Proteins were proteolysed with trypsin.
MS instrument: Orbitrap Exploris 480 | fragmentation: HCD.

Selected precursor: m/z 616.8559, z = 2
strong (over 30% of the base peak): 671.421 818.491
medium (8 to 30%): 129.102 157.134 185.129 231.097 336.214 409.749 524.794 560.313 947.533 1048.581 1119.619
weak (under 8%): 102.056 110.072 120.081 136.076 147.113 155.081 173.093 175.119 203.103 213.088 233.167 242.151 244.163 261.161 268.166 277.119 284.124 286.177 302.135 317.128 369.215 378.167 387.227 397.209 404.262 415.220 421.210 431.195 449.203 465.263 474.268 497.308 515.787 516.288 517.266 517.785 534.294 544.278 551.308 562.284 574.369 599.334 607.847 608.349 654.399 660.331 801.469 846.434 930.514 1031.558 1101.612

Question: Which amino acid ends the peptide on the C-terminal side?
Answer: Arginine, written R.

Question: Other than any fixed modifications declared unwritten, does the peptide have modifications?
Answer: No.

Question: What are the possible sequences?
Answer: IATEFPGLTKR
Reliability: very high, 99%

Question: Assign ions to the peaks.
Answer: imm(E) = 102.06 | imm(F) = 120.08 | int PG = 155.08 | a(2) = 157.13 | int AT = 173.09 | y(1) = 175.12 | b(2) = 185.13 | int TE-28 = 203.10 | int TE-18 = 213.09 | int TE = 231.10 | b(3)-18 = 268.17 | int EF = 277.12 | int ATE-18 = 284.12 | b(3) = 286.18 | int ATE = 302.14 | y(6)^2+ = 336.21 | int PGLT = 369.22 | int TEF = 378.17 | a(4) = 387.23 | b(4)-18 = 397.21 | y(3) = 404.26 | y(7)^2+ = 409.75 | b(4) = 415.22 | int EFPG = 431.20 | int ATEF = 449.20 | y(8)-18^2+ = 465.26 | y(8)^2+ = 474.27 | int PGLTK = 497.31 | y(9)-18^2+ = 515.79 | y(9)^2+ = 524.79 | a(5) = 534.29 | b(5)-18 = 544.28 | y(10)-18^2+ = 551.31 | y(10)^2+ = 560.31 | b(5) = 562.28 | y(5) = 574.37 | p-18^2+ = 607.85 | p-18^2+ iso1 = 608.35 | y(6)-17 = 654.40 | y(6) = 671.42 | y(7)-17 = 801.47 | y(7) = 818.49 | y(8)-17 = 930.51 | y(8) = 947.53 | y(9)-17 = 1031.56 | y(9) = 1048.58 | y(10)-18 = 1101.61 | y(10) = 1119.62

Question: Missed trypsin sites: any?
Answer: Missed cleavages: 1; C-terminal to K10.

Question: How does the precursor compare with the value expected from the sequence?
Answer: Expected m/z 616.8535; deviation +3.9 ppm.